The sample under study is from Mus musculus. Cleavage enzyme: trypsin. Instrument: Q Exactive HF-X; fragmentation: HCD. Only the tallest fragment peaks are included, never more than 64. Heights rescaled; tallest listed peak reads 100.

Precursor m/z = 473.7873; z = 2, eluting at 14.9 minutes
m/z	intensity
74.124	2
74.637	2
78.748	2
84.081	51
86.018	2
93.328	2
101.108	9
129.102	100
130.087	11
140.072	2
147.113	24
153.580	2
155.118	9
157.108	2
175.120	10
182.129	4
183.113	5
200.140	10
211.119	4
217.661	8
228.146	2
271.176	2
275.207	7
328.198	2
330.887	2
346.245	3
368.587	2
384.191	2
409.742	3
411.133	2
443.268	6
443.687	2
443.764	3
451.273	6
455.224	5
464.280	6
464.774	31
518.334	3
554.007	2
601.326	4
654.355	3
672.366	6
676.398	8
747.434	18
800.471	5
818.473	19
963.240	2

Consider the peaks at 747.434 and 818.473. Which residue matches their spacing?
The match is alanine (A): gap 71.039, residue mass 71.037.

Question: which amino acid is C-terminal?
K, lysine.

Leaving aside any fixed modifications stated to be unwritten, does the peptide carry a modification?
The answer is no.

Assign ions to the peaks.
imm K-NH3 (84.081); a1 (101.108); y1-H2O (129.102); y1-NH3 (130.087); y1 (147.113); b2-H2O (182.129); b2-NH3 (183.113); b2 (200.140); b3 (271.176); y2 (275.207); b4 (328.198); y3 (346.245); y9++ (409.742); y5 (518.334); b7 (601.326); b8-H2O (654.355); b8 (672.366); y7 (676.398); y8 (747.434); b9 (800.471); y9 (818.473)

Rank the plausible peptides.
KAAGTATAKK
Est. probability: 99%

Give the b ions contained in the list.
b2, b3, b4, b7, b8 and b9.

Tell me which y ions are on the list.
y1, y2, y3, y5, y7, y8 and y9.

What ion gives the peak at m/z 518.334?
The peak at m/z 518.334 is the ion y5, which here means the last 5 residues (ATAKK), charge 1+.

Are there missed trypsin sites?
2 left uncut: after K1 and K9.